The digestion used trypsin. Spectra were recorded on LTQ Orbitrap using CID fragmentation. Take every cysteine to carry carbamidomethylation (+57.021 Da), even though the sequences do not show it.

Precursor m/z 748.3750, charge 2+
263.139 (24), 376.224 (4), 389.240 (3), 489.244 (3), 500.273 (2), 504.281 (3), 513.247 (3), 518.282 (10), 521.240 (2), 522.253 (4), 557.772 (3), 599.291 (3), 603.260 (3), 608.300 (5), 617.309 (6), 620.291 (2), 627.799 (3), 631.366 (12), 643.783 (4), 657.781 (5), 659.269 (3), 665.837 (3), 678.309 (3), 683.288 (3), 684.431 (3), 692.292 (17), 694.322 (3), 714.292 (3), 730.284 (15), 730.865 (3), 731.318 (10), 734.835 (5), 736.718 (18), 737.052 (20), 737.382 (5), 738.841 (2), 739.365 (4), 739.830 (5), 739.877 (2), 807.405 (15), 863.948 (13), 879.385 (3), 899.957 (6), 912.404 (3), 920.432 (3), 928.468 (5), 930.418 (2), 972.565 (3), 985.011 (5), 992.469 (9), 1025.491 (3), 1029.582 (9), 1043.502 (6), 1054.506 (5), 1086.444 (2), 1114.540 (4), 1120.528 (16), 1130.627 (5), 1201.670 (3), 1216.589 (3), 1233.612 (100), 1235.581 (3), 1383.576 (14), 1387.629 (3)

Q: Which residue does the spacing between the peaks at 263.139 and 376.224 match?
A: The peaks are 113.085 apart, matching leucine or isoleucine (L/I) with residue mass 113.084.

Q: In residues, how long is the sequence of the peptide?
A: 13 residues long.

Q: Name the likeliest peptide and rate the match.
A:
#1 KADDTFSNIQLPF [secure]

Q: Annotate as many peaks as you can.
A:
m/z 263.139: y2
m/z 376.224: y3
m/z 504.281: y4
m/z 608.300: b11-H2O^2
m/z 617.309: b11^2
m/z 665.837: b12^2
m/z 678.309: b6
m/z 739.365: precursor-H2O^2
m/z 879.385: b8
m/z 992.469: b9
m/z 1120.528: b10
m/z 1216.589: b11-NH3
m/z 1233.612: b11